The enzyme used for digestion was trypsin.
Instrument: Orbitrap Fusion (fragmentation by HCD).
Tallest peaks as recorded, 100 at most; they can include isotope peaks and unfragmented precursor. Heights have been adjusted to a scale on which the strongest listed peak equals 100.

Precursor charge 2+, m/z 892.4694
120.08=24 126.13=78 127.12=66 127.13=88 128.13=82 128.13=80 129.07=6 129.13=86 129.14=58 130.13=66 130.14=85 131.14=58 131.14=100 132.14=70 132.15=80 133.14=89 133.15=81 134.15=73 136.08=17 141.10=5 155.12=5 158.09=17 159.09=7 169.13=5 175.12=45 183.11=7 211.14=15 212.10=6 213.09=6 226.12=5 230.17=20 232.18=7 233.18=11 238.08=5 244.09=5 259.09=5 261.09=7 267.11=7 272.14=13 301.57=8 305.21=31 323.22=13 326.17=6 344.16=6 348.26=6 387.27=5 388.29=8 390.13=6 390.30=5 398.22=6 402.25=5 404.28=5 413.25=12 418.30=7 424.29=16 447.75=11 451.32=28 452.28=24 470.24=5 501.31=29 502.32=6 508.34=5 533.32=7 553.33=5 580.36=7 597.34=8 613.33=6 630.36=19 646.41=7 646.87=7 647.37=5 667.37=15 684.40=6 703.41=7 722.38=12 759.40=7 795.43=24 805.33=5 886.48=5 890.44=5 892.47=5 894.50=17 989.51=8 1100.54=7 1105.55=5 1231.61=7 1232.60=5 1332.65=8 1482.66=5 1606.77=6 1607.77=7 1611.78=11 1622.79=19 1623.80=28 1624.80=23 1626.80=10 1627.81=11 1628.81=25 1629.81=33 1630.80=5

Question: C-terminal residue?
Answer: The residue is arginine (R).

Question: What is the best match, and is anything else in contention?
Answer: [TMTpro]-FTNQVMEEVLNR (99%)

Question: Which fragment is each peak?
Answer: y1 (175.12), y3 (402.25), y4 (501.31), y5 (630.36), y6 (759.40), y7 (890.44), y8 (989.51), y10 (1231.61), y11 (1332.65), b1 (452.28), b2 (553.33), b3 (667.37), b4 (795.43), b5 (894.50), y1-NH3 (158.09), y2-NH3 (272.14), y5-NH3 (613.33), y9-NH3 (1100.54), a1 (424.29), precursor(2+) (892.47), internal TNQ (344.16), internal MEE (390.13), imm. F (120.08), cleaved tag (305.21), reporter (126.13), reporter (127.12), reporter (127.13), reporter (128.13), reporter (128.13), reporter (129.13), reporter (129.14), reporter (130.13), reporter (130.14), reporter (131.14), reporter (131.14), reporter (132.14), reporter (132.15), reporter (133.14), reporter (133.15), reporter (134.15), y4 iso1 (502.32)

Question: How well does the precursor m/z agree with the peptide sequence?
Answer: The theoretical value, m/z 892.4702, yields a relative error of -0.9 ppm.